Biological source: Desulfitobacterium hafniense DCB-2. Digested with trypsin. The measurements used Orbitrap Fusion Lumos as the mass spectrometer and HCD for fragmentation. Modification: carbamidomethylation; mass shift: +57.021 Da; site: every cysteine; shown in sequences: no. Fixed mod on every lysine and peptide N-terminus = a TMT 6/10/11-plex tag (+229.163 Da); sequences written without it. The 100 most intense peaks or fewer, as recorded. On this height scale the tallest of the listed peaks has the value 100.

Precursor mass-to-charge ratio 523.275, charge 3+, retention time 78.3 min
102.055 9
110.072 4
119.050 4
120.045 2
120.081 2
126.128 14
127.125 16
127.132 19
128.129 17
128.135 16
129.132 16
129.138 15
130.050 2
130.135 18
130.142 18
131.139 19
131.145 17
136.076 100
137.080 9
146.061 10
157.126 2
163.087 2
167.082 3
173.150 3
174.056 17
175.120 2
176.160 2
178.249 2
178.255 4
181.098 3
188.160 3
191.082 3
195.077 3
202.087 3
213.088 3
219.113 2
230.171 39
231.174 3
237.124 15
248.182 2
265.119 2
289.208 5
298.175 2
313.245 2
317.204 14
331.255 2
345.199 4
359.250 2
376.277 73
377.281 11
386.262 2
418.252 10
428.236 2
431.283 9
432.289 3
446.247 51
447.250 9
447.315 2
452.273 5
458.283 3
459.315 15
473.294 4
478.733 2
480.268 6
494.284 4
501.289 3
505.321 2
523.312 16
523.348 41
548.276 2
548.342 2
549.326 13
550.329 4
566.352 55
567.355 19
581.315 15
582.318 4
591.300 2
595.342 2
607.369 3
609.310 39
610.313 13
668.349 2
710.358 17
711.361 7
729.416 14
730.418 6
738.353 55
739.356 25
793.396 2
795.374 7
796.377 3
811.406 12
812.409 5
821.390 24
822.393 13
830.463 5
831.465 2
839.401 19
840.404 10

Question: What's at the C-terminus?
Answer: Lysine, K.

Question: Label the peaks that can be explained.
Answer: y1 (376.277); y2 (566.352); y3 (729.416); y4 (830.463); b1 (317.204); b2 (446.247); b3 (609.310); b4 (738.353); b5 (839.401); y1-NH3 (359.250); y2-H2O (548.342); y2-NH3 (549.326); b2-H2O (428.236); b3-H2O (591.300); b5-H2O (821.390); a1 (289.208); a2 (418.252); a3 (581.315); a4 (710.358); a5 (811.406); internal TY-CO (237.124); internal TY (265.119); Imm-E (102.055); Imm-Y (136.076); tag ion (230.171); reporter ion (126.128); reporter ion (127.125); reporter ion (127.132); reporter ion (128.129); reporter ion (128.135); reporter ion (129.132); reporter ion (129.138); reporter ion (130.135); reporter ion (130.142); reporter ion (131.139); reporter ion (131.145); Imm-Y iso1 (137.080); tag ion iso1 (231.174); y1 iso1 (377.281); b2 iso1 (447.250); y2-NH3 iso1 (550.329); y2 iso1 (567.355); a3 iso1 (582.318); b3 iso1 (610.313); a4 iso1 (711.361); y3 iso1 (730.418); b4 iso1 (739.356); a5 iso1 (812.409); b5-H2O iso1 (822.393); y4 iso1 (831.465); b5 iso1 (840.404)

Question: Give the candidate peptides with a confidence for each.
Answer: SEYETYW[Trp->Kynurenin]K
Est. probability: 90%

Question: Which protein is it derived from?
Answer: D-lactate dehydrogenase (cytochrome) (Dhaf_3228, B8G1J4), residues 400 to 407.